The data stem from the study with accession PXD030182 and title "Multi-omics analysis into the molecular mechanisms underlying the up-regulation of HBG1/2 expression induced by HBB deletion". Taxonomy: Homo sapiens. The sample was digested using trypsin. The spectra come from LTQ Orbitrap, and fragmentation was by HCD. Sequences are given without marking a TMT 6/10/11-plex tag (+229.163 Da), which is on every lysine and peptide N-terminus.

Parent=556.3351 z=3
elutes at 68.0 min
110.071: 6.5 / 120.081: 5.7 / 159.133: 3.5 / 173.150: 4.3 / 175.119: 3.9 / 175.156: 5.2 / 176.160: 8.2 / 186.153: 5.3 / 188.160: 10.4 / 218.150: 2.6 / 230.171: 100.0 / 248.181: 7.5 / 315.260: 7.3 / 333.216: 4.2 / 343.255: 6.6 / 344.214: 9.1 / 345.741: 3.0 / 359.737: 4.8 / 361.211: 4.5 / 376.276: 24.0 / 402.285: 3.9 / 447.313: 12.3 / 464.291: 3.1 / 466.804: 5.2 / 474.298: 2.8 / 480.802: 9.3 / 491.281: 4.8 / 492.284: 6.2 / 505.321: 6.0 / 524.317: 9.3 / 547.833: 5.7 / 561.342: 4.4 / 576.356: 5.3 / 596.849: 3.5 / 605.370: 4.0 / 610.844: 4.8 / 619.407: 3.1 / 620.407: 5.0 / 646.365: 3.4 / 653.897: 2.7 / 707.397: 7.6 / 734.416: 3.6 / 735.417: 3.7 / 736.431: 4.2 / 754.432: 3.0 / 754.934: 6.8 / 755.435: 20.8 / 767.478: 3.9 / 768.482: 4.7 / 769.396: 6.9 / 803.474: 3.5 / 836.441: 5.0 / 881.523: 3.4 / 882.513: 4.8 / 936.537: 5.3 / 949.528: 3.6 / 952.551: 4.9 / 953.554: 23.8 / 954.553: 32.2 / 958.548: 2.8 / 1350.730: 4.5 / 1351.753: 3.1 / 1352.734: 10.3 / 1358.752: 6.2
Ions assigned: 376.276 [y1], 447.313 [y2], 576.356 [y3], 707.397 [y4], 836.441 [y5], 949.528 [y6], 653.897 [y7++], 361.211 [b1], 359.737 [b2++], 480.802 [b4++], 610.844 [b6++], 646.365 [b7++], 333.216 [a1], 230.171 [cleaved tag]
Top hit: MKLEMEAK (99%)
Mods: only the fixed ones; Elemental formula: C65[13C]12H134N13[15N]3O19S2; Precursor mass error: +4.1 ppm; Explained intensity: 38%; Backbone bonds with an ion: 7 of 7; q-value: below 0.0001; Protein match: Unconventional myosin-VI (MYO6, Q9UM54); Precursor neutral mass: 1665.983 Da; Residues whose order the peaks leave open: none